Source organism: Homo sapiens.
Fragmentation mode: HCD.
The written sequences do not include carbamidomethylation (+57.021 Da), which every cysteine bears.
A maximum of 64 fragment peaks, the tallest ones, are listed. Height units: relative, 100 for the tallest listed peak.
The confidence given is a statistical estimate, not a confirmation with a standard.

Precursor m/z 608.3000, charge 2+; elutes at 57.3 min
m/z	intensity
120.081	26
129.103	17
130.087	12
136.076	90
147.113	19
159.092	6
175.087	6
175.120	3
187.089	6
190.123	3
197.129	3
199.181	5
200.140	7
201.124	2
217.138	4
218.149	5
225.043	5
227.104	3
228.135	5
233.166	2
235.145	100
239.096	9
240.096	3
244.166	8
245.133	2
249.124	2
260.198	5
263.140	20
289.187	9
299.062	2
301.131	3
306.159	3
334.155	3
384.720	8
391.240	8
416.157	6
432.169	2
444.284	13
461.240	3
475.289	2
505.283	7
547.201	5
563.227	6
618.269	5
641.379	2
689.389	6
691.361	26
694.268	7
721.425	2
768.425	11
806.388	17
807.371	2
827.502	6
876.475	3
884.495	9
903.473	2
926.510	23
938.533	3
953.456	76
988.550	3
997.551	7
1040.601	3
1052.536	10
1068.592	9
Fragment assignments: 147.113 [y1], 260.198 [y2], 391.240 [y3], 505.283 [y4], 691.361 [y5], 806.388 [y6], 953.456 [y7], 1052.536 [y8], 263.140 [b2], 129.103 [y1-H2O], 130.087 [y1-NH3], 235.145 [a2], 217.138 [ML-CO internal], 245.133 [ML internal], 301.131 [WN internal], 416.157 [DWN internal], 432.169 [WNM internal], 547.201 [DWNM internal], 563.227 [FDWN internal], 120.081 [imm F], 136.076 [imm Y], 159.092 [imm W]
Peptide candidates:
1. YVFDWNMLK, 99%
Formula: C59H82N12O14S
Calculated mass: 1214.5794 Da
Error: +5.0 ppm
Residues the ladder does not order: none